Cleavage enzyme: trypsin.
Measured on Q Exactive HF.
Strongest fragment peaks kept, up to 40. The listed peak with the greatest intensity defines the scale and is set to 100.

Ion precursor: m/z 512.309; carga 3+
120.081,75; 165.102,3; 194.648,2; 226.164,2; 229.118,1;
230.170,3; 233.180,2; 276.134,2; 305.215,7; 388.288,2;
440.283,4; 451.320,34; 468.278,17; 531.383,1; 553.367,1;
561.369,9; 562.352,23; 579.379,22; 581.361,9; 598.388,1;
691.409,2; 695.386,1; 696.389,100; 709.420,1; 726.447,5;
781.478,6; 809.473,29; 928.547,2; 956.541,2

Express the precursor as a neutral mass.
Multiplying (m/z − 1.00728) by 3 gives a neutral mass of 1533.905 Da.

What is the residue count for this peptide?
Peptide length = 7 residues.

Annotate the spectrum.
120.081 -> Imm-F, 226.164 -> y1++, 229.118 -> int. LD, 276.134 -> int. FQ, 305.215 -> whole tag, 440.283 -> a1, 451.320 -> y1, 468.278 -> b1, 553.367 -> a2, 561.369 -> y2-H2O, 562.352 -> y2-NH3, 579.379 -> y2, 581.361 -> b2, 696.389 -> b3, 709.420 -> y3-NH3, 726.447 -> y3, 781.478 -> a4, 809.473 -> b4, 928.547 -> a5, 956.541 -> b5

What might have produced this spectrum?
[+304.2071]-YLDLFQK[+304.2071], probability 0.99

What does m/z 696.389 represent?
m/z 696.389 is due to b3, that is, the first 3 residues (YLD), charge 1+.

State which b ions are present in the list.
b1, b2, b3, b4 and b5.

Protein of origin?
Exostosin-like 2 (Extl2, F7F8T0), residues 223 to 229.